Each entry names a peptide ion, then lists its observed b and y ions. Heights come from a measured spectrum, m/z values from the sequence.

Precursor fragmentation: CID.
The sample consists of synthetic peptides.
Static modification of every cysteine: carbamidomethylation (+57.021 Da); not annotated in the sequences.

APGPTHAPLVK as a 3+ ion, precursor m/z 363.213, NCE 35
169.097:82 b2
228.663:41 y4++
281.143:61 b6++
316.661:61 b7++
332.711:20 y6++
421.730:20 b9++
431.761:41 y8++
456.318:82 y4
460.272:999 y9++
508.798:632 y10++
527.355:41 y5

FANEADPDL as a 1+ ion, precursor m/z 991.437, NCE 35
333.156:10 b3
344.182:40 y3
459.209:80 y4
462.198:80 b4
533.235:100 b5
648.262:999 b6
659.288:40 y6
745.315:30 b7
773.331:80 y7
860.342:240 b8

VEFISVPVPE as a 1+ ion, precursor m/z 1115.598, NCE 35
376.187:60 b3
441.234:999 y4
489.271:30 b4
540.303:90 y5
576.303:70 b5
627.335:90 y6
675.371:929 b6
740.419:799 y7
772.424:60 b7
871.492:330 b8
887.487:60 y8
968.545:30 b9

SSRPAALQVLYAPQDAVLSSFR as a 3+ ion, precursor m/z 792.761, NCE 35
322.187:20 y2
331.172:20 b3
342.195:10 b7++
406.225:30 b8++
409.219:100 y3
455.759:100 b9++
496.251:200 y4
499.262:10 b5
511.767:10 y9++
512.301:220 b10++
560.293:509 y10++
570.299:10 b6
593.833:450 b11++
595.812:200 y11++
609.336:150 y5
629.351:999 b12++
677.344:110 y12++
683.383:30 b7
708.404:80 y6
733.886:30 y13++
741.907:30 b14++
779.441:40 y7
783.420:80 y14++
811.442:60 b8
834.939:90 b16++
847.449:20 y15++
884.473:220 b17++
894.468:60 y8
910.510:90 b9
941.015:410 b18++
984.531:260 b19++
1022.527:20 y9
1023.595:100 b10
1028.047:40 b20++
1101.581:70 b21++
1119.579:779 y10
1186.658:90 b11
1190.616:230 y11
1257.695:190 b12
1353.680:130 y12
1354.748:100 b13